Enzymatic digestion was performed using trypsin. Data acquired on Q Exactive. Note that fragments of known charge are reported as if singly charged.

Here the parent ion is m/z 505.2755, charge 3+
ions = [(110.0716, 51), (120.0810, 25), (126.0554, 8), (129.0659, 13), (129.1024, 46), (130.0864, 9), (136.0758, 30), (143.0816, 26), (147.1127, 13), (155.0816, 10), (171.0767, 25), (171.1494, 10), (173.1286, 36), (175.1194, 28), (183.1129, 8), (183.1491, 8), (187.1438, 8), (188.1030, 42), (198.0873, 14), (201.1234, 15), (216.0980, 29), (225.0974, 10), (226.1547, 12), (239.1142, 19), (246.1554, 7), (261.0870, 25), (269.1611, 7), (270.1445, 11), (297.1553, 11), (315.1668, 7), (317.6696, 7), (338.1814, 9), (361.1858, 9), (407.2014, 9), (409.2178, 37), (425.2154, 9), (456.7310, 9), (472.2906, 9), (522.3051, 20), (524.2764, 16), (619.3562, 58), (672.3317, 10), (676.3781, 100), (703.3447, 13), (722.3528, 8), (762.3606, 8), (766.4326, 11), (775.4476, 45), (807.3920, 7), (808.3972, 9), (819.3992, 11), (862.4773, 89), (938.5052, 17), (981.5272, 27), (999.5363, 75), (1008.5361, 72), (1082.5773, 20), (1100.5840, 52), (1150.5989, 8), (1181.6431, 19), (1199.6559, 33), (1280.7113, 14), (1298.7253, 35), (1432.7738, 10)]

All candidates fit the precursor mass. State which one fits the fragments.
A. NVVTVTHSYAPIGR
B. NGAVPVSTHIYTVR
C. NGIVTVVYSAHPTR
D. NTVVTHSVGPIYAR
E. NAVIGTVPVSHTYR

Option D. The b and y ion matches total 3 for A, 1 for B, 1 for C, 14 for D and 2 for E.

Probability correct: 0.99
Fragment assignments: immonium H 110.07, immonium Y 136.08, GP internal 155.08, TV-CO internal 173.13, y(1) 175.12, TV-H2O internal 183.11, a(2) 188.10, b(2)-H2O 198.09, TV internal 201.12, b(2) 216.10, HS internal 225.10, TH internal 239.11, y(2) 246.16, b(3)-H2O 297.16, b(3) 315.17, b(6)-H2O++ 317.67, VTH internal 338.18, b(7)-H2O++ 361.19, y(3) 409.22, VTHS internal 425.22, y(4) 522.31, y(5) 619.36, y(6) 676.38, b(7)-NH3 722.35, y(7) 775.45, y(8) 862.48, y(9)-H2O 981.53, y(9) 999.54, y(10)-H2O 1082.58, y(10) 1100.58, y(11)-H2O 1181.64, y(11) 1199.66, y(12)-H2O 1280.71, y(12) 1298.73